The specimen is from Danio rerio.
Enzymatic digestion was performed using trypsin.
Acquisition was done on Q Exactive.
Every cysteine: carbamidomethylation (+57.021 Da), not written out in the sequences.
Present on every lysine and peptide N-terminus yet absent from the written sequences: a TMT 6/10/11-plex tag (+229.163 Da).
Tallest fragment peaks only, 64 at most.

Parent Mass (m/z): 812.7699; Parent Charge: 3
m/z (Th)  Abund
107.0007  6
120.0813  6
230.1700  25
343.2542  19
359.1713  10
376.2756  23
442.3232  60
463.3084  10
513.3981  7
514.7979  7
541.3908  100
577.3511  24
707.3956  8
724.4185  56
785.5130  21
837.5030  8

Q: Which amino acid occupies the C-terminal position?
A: The residue is lysine (K).

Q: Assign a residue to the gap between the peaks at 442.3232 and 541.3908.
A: Observed difference: 99.0676. Matching residue: valine (V). Residue mass: 99.0684.

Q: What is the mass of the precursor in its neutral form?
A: In daltons, 2435.288, from (m/z − 1.00728) × 3.

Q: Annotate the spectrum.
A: 120.0813 is Imm-F | 230.1700 is intact tag | 343.2542 is b1 | 359.1713 is internal PFN | 376.2756 is y1 | 442.3232 is b2 | 463.3084 is y2 | 513.3981 is a3 | 541.3908 is b3 | 577.3511 is y3 | 707.3956 is y4-NH3 | 724.4185 is y4 | 785.5130 is b5 | 837.5030 is y5

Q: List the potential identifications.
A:
  LVVPFNEENAEQIFNSK | 0.99

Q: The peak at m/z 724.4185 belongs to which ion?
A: Ion y4 is the peak at m/z 724.4185: the last 4 residues (FNSK), charge 1+.